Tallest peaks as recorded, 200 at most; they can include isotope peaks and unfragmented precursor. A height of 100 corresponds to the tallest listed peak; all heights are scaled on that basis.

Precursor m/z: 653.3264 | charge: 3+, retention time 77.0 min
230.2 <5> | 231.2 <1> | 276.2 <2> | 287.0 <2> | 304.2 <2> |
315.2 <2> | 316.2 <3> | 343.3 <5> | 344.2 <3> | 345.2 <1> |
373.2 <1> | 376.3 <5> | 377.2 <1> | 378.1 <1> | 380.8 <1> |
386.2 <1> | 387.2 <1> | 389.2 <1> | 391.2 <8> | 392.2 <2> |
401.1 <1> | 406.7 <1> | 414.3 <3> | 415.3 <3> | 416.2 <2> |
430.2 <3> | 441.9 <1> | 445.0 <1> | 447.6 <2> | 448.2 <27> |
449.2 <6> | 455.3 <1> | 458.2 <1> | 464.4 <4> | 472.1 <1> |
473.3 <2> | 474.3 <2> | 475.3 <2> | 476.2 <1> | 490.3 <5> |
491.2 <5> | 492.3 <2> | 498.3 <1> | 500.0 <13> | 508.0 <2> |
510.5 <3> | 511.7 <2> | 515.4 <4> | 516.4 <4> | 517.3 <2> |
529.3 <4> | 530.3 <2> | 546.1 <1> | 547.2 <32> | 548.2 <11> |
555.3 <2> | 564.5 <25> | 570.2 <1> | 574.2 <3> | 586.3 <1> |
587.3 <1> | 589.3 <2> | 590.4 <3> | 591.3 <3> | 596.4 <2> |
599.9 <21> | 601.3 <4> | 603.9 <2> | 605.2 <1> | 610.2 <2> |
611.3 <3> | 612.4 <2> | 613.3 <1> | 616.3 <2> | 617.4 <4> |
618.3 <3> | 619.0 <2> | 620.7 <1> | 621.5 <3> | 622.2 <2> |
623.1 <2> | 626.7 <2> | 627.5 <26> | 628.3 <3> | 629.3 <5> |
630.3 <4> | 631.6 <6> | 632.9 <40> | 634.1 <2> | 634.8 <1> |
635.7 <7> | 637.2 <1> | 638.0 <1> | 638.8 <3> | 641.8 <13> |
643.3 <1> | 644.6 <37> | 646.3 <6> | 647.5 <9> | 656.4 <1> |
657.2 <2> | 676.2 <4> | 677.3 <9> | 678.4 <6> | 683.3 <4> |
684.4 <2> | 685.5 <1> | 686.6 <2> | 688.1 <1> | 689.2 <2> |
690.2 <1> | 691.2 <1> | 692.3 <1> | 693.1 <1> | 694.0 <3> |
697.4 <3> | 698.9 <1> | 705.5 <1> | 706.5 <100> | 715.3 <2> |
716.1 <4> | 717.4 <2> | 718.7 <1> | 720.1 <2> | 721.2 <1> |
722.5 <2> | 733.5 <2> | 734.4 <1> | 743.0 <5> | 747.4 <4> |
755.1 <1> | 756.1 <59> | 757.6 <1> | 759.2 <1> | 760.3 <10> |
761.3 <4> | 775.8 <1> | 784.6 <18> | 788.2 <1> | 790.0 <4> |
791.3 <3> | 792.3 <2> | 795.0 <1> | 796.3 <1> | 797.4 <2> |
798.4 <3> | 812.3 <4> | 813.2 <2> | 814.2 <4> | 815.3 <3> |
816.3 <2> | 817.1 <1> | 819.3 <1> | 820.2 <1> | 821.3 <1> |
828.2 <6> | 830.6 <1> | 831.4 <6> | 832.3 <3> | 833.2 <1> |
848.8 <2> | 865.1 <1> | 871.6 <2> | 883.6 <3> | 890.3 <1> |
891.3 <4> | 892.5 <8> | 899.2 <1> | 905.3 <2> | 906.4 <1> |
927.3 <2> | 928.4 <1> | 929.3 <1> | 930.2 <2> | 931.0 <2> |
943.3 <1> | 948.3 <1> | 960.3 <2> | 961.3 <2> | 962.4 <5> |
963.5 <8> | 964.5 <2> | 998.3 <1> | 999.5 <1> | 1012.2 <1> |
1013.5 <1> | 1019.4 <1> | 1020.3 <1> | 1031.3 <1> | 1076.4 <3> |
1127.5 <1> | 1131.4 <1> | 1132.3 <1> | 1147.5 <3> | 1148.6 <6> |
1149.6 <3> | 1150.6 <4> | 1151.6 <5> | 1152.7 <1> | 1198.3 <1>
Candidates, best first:
1. [TMT6plex]-NEPLEDAEANVVGSER	0.99
PTMs: a TMT 6/10/11-plex tag on the N-terminus
Molecular formula: C78[13C]4H133N22[15N]O32
Taxon: Mus musculus
Measured neutral mass: 1956.957 Da
Matched peaks:
b11²⁺ 706.5
b12²⁺ 756.1
y5 547.2
y4 448.2
b8²⁺ 564.5
b9²⁺ 599.9
b13²⁺ 784.6
b7²⁺ 500.0
y5 13C 548.2
y7 760.3
precursor-H2O³⁺ 647.5
b15²⁺ 892.5
y3 391.2
y4 13C 449.2
y8 831.4
y6 646.3
y7 13C 761.3
b4 683.3
b5 812.3
y8 13C 832.3
y2 304.2
b2 473.3
b5 13C 813.2
y3 13C 392.2
b4 13C 684.4

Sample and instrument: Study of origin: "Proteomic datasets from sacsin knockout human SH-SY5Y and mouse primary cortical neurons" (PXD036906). The biological material was derived from Mus musculus. Peptides were generated by digestion with trypsin. MS2 fragmentation method: CID. Low-resolution MS/MS; allow 0.5 m/z on fragment masses.